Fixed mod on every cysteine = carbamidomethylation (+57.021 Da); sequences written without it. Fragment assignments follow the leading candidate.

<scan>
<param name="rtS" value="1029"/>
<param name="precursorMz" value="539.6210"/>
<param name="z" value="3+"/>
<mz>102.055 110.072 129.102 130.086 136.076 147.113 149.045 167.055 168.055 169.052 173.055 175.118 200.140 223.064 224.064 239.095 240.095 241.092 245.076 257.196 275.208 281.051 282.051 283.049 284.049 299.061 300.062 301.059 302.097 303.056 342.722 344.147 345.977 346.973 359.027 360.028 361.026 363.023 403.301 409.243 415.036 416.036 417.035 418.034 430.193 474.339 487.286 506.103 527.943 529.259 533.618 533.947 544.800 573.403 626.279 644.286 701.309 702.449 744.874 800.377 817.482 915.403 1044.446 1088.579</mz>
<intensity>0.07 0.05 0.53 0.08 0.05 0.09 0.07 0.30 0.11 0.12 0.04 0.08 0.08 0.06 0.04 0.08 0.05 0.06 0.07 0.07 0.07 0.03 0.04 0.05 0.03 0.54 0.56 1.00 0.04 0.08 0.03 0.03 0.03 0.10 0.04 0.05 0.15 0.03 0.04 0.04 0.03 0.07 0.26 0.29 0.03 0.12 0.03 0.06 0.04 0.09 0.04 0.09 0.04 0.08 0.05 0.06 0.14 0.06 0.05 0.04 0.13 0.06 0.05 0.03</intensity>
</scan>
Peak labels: 129.102 -> y1-H2O, 701.309 -> b7, 817.482 -> y7, 474.339 -> y4, 147.113 -> y1, 529.259 -> b5, 533.947 -> precursor-NH3(3+), 130.086 -> y1-NH3, 573.403 -> y5, 102.055 -> imm E, 275.208 -> y2, 257.196 -> y2-H2O, 644.286 -> b6, 702.449 -> y6, 915.403 -> b9, 1044.446 -> b10, 626.279 -> b6-H2O, 744.874 -> y14(2+), 544.800 -> y10(2+), 302.097 -> int. GDE, 800.377 -> b8, 403.301 -> y3, 533.618 -> precursor-H2O(3+), 409.243 -> y7(2+), 430.193 -> b4, 344.147 -> int. DEV, 342.722 -> y6-H2O(2+), 487.286 -> y9(2+)
Candidate: KGDEVDGVDEVAKKK, probability 0.99
Mods: none | Chemical formula: C68H117N19O26 | Calculated mass: 1615.8417 Da | Precursor error: -0.3 ppm | Matched intensity: 32% | Bonds covered: 12 of 14 | Source protein: Poly [ADP-ribose] polymerase 1 (PARP1, P09874) | Protein positions: 209-223 | Residues whose order the peaks leave open: G2-E4

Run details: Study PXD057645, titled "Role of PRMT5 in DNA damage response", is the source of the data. Sample: Homo sapiens. The sample: treatment: untreated. Protease used: trypsin. Instrument: Orbitrap Exploris 240; fragmentation: HCD.